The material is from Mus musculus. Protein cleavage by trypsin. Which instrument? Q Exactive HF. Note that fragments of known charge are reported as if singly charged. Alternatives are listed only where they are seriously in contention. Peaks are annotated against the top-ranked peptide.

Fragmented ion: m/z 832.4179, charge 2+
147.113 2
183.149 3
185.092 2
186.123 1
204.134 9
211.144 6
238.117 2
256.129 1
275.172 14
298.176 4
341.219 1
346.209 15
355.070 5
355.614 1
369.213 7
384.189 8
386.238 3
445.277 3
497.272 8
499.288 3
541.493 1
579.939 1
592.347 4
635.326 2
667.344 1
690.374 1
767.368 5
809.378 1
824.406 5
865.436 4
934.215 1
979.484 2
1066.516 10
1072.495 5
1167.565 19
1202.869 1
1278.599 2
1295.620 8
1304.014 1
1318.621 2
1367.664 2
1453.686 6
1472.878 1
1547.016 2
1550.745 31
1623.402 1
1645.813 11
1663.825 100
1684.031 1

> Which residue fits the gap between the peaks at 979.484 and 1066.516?
The step is 87.032; serine (S) has residue mass 87.032 and matches it.

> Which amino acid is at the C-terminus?
Residue: lysine (K).

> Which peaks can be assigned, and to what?
147.113 -> y1, 204.134 -> y2, 275.172 -> y3, 346.209 -> y4, 445.277 -> y5, 592.347 -> y6, 865.436 -> y9, 979.484 -> y10, 1066.516 -> y11, 1167.565 -> y12, 1295.620 -> y13, 1453.686 -> y15, 1550.745 -> y16, 211.144 -> b2, 298.176 -> b3, 369.213 -> b4, 497.272 -> b5, 1072.495 -> b11, 1318.621 -> b13, 186.123 -> y2-H2O, 1278.599 -> y13-NH3, 767.368 -> y16-NH3²⁺, 667.344 -> b7-H2O, 183.149 -> a2, 341.219 -> a4, 1663.825 -> precursor, 185.092 -> internal PS, 238.117 -> internal PSA-H2O, 256.129 -> internal PSA, 384.189 -> internal PSAQ

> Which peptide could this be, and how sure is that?
LPSAQTSNGTDFVAAGK, 99%